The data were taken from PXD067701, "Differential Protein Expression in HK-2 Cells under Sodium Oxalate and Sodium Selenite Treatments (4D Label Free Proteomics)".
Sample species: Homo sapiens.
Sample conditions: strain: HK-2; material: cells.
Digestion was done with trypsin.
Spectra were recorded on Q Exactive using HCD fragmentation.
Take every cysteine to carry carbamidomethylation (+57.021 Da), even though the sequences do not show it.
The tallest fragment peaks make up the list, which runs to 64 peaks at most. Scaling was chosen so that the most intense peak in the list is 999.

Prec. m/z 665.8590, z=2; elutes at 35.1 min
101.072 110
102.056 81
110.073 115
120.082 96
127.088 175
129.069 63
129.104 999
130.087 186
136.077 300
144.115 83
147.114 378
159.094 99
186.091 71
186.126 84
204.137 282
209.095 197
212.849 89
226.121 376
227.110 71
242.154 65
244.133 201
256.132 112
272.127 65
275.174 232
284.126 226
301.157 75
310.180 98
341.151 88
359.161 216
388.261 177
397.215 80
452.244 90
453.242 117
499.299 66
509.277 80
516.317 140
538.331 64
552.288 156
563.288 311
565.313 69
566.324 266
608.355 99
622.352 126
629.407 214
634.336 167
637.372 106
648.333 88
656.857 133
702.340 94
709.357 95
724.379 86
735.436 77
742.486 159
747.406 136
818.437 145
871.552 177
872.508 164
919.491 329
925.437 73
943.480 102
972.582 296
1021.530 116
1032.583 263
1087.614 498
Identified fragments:
110.073 → imm H
129.104 → y1-H2O
130.087 → y1-NH3
136.077 → imm Y
147.114 → y1
186.091 → b3
310.180 → y2
452.244 → y4
509.277 → y5
622.352 → y6
656.857 → prec-H2O++
709.357 → b7
735.436 → y7
872.508 → y8
1021.530 → b11
Best candidate: GGALCHILGAAYK (near certain)
Molecular formula: C59H95N17O16S
Precursor error: +12.8 ppm
Bonds covered: 8 of 12
Protein's organism: Homo sapiens
Observed mass: 1329.703 Da
Termini: one end was not made by the enzyme